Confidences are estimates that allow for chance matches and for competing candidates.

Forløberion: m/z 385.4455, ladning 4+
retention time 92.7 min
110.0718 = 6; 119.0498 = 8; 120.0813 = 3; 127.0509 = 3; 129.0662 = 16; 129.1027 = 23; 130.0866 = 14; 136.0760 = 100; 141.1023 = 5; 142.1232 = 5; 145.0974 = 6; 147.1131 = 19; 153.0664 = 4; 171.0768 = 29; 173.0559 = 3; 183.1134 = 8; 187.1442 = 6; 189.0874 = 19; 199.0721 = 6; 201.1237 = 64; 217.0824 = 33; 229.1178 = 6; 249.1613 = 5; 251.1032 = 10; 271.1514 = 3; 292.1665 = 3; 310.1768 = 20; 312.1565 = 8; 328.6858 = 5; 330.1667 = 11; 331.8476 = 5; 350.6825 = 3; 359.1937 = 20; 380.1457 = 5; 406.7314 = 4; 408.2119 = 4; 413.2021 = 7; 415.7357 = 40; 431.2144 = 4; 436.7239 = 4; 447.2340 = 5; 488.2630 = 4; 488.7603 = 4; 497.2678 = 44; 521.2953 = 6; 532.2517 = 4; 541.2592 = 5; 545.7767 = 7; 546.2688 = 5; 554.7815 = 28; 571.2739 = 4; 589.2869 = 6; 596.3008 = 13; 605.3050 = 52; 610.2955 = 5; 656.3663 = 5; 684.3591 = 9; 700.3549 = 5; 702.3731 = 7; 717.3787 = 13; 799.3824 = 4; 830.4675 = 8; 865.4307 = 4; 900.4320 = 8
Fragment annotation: 147.1131 y1, 310.1768 y2, 447.2340 y3, 717.3787 y5, 359.1937 y5^2, 830.4675 y6, 415.7357 y6^2, 497.2678 y7^2, 331.8476 y7^3, 554.7815 y8^2, 605.3050 y9^2, 217.0824 b2, 330.1667 b3, 431.2144 b4, 129.1027 y1-18, 130.0866 y1-17, 292.1665 y2-18, 700.3549 y5-17, 350.6825 y5-17^2, 545.7767 y8-18^2, 546.2688 y8-17^2, 596.3008 y9-18^2, 199.0721 b2-18, 312.1565 b3-18, 413.2021 b4-18, 189.0874 a2, 201.1237 DL-28 internal, 229.1178 DL internal, 271.1514 NR internal, 380.1457 TDY internal, 408.2119 NRH internal, 521.2953 LNRH internal, 571.2739 NRHY internal, 110.0718 imm(H), 136.0760 imm(Y)
Hits: {"TDLTDYLNRHYK": "99%"}
Share of listed intensity explained: 76%
Backbone bonds with an ion: 9 of 11
Source protein: Cytochrome b-c1 complex subunit 1, mitochondrial (Uqcrc1, Q9CZ13)
Protein's organism: Mus musculus

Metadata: The origin of the sample is Mus musculus. Sample details: material: primary hepatocytes; genotype: liver-specific Cluh knockout. Protein digestion was performed with trypsin. Instrument: Q Exactive; fragmentation: HCD.